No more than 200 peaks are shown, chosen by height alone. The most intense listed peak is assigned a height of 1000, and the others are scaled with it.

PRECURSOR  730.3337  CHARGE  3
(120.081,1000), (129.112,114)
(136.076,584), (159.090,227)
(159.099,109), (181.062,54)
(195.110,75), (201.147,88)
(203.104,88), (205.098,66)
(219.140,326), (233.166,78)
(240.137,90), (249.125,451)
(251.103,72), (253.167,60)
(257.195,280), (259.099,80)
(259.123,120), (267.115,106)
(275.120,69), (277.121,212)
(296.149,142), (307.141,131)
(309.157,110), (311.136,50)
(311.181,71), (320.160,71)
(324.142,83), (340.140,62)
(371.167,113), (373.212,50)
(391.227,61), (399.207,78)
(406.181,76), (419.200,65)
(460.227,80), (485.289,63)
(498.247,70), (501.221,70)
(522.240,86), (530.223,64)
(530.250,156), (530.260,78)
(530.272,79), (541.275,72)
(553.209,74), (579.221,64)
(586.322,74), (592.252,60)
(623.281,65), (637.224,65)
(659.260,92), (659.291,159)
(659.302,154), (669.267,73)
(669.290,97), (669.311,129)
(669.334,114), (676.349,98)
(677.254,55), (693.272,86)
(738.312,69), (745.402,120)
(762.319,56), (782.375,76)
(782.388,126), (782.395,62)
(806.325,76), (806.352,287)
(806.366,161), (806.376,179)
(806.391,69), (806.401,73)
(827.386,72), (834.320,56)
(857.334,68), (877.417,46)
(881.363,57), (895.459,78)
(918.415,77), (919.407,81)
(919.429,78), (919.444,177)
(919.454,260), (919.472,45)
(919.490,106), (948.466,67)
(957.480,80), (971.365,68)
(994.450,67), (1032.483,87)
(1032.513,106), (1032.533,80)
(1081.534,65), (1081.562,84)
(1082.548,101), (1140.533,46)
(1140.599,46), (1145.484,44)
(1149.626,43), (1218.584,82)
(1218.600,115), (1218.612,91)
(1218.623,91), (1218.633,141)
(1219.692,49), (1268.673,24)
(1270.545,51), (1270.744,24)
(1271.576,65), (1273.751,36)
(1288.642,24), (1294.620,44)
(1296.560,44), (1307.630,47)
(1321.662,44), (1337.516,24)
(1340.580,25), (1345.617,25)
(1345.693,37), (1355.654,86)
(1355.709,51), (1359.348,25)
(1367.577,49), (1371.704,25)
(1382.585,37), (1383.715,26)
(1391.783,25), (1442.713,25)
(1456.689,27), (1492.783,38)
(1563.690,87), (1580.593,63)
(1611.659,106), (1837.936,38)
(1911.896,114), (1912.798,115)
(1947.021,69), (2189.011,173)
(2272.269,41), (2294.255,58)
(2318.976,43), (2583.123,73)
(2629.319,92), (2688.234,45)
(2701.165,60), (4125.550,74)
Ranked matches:
1. FESWM(ox)HHWLLFEMSRH - secure, 98%
Mods: oxidation on M5 | Formula: C102H137N27O24S2 | Theoretical neutral mass: 2187.9771 Da | Precursor mass error: +1.0 ppm | Explained intensity: 25% | Bond coverage: 9 of 15 | Protein: HLA class II histocompatibility antigen gamma chain (CD74, P04233) | Protein's organism: Homo sapiens | Neutral mass: 2187.979 Da
Labelled peaks:
imm F 120.08
imm R 129.11
imm W 159.09
a2 249.13
b2-H2O 259.10
b2 277.12
y3 399.21
y7++ 460.23
y4 530.25
b8++ 579.22
y5 659.29
y10-H2O++ 669.33
a6 806.33
y6 806.37
b6 834.32
y7 919.44
b7 971.37
y8 1032.53
y9 1218.61
b9 1270.55
y10 1355.65

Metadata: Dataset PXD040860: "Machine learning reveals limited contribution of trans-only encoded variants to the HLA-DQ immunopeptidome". The biological material was derived from Homo sapiens. Experimental condition: run type: fraction series; strain: IHW09004; material: HLA-homozygous B lymphoblastoid cells; medium: RPMI with 15% fetal bovine serum and sodium pyruvate; extract: HLA-DQ-bound peptides (SPVL3 antibody affinity eluate); fraction: RP-HPLC fraction 26. No protease digestion was performed before the peptides were measured. Data acquired on TripleTOF 5600.